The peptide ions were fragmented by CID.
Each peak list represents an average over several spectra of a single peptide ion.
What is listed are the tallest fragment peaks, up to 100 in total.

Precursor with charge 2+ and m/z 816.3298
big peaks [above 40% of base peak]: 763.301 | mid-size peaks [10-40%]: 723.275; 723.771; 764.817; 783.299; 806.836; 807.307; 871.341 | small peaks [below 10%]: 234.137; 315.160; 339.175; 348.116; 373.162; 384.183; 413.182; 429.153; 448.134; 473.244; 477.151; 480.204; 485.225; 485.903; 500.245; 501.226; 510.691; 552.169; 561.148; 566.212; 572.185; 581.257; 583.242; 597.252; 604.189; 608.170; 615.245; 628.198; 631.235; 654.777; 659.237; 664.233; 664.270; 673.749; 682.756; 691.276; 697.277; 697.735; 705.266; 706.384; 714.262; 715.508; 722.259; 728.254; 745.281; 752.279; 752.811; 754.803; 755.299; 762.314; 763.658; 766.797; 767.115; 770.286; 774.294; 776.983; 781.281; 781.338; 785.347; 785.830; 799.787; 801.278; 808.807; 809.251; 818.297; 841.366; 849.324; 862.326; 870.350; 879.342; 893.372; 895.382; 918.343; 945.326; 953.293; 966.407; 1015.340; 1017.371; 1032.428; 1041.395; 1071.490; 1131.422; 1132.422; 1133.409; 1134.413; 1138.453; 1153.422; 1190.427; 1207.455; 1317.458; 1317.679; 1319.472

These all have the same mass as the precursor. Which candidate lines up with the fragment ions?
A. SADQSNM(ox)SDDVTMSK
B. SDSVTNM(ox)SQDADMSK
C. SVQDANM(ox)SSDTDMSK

Answer: C

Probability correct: 99%
Fragment annotation: 234.137 = y2+, 315.160 = b3+, 348.116 = internal TDM, 413.182 = b4-NH3+, 480.204 = y4+, 501.226 = b5+, 566.212 = y10++, 581.257 = y5+, 597.252 = b6-H2O+, 615.245 = b6+, 659.237 = y12++, 691.276 = y13-CH4SO++, 714.262 = y13-H2O++, 723.275 = y13++, 723.771 = y13++ M+1, 745.281 = b7-NH3+, 762.314 = b7+, 783.299 = y7+, 807.307 = prec-H2O++, 849.324 = b8+, 870.350 = y8+, 918.343 = b9-H2O+, 1017.371 = y9+, 1131.422 = y10+, 1132.422 = y10+ M+1, 1133.409 = y10+ M+2, 1134.413 = b11-H2O+, 1138.453 = y11-CH4SO+, 1317.458 = y12+